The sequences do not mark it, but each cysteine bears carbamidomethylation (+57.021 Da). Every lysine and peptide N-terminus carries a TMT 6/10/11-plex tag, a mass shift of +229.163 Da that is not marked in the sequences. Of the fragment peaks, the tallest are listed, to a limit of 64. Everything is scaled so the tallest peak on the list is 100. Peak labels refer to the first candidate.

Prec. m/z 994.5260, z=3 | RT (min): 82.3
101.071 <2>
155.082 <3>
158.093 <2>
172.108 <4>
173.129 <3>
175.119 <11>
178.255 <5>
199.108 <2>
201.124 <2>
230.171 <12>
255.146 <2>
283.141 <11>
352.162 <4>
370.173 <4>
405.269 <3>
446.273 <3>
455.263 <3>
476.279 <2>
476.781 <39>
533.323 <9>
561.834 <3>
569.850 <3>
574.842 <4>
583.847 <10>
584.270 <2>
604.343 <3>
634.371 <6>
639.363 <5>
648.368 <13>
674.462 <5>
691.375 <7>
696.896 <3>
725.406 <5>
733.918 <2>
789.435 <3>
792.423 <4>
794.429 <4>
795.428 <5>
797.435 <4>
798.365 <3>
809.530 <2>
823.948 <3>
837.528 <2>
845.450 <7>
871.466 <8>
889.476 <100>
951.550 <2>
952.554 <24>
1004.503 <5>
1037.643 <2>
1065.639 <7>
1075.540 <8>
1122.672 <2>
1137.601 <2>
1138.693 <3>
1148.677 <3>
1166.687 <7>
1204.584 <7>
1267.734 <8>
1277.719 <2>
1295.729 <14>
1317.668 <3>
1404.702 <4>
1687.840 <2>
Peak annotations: y(1) (175.119), y(4) (446.273), y(6) (604.343), y(7) (691.375), y(8) (792.423), y(9) (889.476), y(10) (1004.503), y(11) (1075.540), y(12) (1204.584), y(13) (1317.668), y(14) (1404.702), b(2) (674.462), b(3) (837.528), b(4) (952.554), b(4)++ (476.781), b(5) (1065.639), b(5)++ (533.323), b(6) (1166.687), b(6)++ (583.847), b(7) (1295.729), b(7)++ (648.368), b(8)++ (696.896), b(9)++ (725.406), b(10)++ (789.435), y(1)-NH3 (158.093), y(9)-H2O (871.466), b(6)-H2O (1148.677), b(6)-H2O++ (574.842), b(7)-H2O (1277.719), b(7)-H2O++ (639.363), b(11)-H2O++ (823.948), a(3) (809.530), a(5) (1037.643), a(6) (1138.693), a(7) (1267.734), internal-PG (155.082), internal-SL-CO (173.129), internal-PT (199.108), internal-SL (201.124), internal-PGQ (283.141), internal-PGQS (370.173), imm Q (101.071), cleaved tag (230.171)
Call: SKYDLTEPGQSLEADPTSGTSALR, probability 99%
PTMs: only the fixed ones
Elemental formula: C122[13C]8H211N31[15N]2O46
Calculated mass: 2980.5395 Da
Error: +5.6 ppm
Intensity explained: 84%
Bonds covered: 19 of 23
From protein: OmpA/MotB domain protein (Dhaf_4200, B8FTW5)
Protein positions: 252-275
Taxon: Desulfitobacterium hafniense

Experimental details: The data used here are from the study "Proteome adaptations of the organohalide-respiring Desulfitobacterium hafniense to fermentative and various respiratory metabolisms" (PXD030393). The sample was prepared from Desulfitobacterium hafniense DCB-2. The sample: strain: DCB-2; material: cells; extract: OFF-Gel peptide fraction; fraction: 01. Digestion protease: trypsin. Acquired on Orbitrap Fusion Lumos with HCD.